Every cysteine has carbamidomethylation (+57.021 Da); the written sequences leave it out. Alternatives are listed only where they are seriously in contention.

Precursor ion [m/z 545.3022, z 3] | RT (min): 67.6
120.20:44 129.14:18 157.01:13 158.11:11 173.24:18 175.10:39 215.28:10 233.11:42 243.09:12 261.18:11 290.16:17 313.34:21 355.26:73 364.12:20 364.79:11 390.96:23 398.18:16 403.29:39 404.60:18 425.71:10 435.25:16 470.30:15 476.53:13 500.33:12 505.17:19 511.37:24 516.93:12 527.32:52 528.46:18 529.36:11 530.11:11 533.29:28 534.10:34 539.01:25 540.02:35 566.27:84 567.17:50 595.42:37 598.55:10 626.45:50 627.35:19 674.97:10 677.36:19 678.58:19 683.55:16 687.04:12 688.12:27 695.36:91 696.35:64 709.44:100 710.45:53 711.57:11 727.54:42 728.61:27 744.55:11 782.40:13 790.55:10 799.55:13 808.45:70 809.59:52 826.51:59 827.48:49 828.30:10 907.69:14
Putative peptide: RLGAEVTVIEYLDR
P(correct): 99%
Also possible: none
Modified residues: none
Bond coverage: 10 of 13
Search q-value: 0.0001
Measured neutral mass: 1632.885 Da
Matched peaks:
ion	m/z
y5	695.36
y4	566.27
b7-18^2	355.26
y6	808.45
b8	826.51
b5	527.32
b6	626.45
b7	727.54
y1	175.10
y3	403.29
b6 isotope	627.35
y5-18	677.36
b5 isotope	528.46
a1	129.14
y2	290.16
b4	398.18
b9^2	470.30

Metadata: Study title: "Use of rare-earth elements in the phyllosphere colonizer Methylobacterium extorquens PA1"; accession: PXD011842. The sample was obtained from Methylorubrum extorquens PA1. Sample conditions: strain: PA1; material: bacterial cells; setting: in planta (Arabidopsis thaliana phyllosphere). The proteins underwent trypsin digestion. Setup: Orbitrap Fusion, HCD. Fragment tolerance: 0.5 m/z.